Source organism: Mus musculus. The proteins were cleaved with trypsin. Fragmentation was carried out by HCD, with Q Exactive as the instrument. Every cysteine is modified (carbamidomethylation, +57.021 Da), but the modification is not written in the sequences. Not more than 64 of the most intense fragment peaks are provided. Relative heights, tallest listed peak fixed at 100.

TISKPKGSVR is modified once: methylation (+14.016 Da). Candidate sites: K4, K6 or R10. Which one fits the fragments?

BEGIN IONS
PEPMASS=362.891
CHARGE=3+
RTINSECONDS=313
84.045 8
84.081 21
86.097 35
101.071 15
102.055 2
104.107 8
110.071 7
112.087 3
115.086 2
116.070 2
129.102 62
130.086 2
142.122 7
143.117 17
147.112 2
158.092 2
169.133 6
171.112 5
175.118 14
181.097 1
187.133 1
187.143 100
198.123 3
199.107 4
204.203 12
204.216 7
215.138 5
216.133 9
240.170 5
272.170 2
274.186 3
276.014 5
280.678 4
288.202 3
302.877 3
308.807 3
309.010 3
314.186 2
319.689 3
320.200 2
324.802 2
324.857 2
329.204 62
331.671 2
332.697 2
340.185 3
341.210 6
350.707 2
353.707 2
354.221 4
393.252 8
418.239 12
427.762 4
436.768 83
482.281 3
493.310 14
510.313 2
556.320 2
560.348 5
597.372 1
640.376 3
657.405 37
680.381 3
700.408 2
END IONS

site: K6 | peptide: TISKPK[Methyl]GSVR. K6 fits y6++ at 329.204, y5 at 560.348 and y6 at 657.405; the alternative, K4, fails to. A modification at K6 accounts for y1 at 175.118, y2 at 274.186 and y4 at 418.239, whereas one at R10 does not.

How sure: probable
Identified fragments:
m/z 187.14: a2
m/z 436.77: y8++
m/z 329.20: y6++
m/z 657.41: y6
m/z 86.10: imm. L/I
m/z 84.08: imm. K-NH3
m/z 175.12: y1
m/z 493.31: y9++
m/z 418.24: y4
m/z 216.13: internal SK
m/z 393.25: y7++
m/z 560.35: y5
m/z 240.17: internal PK[Methyl]
m/z 215.14: b2
m/z 280.68: y5++
m/z 427.76: y8-H2O++
m/z 112.09: imm. R-NH3
m/z 640.38: y6-NH3
m/z 198.12: internal SK-H2O
m/z 274.19: y2
m/z 158.09: y1-NH3
m/z 320.20: y6-H2O++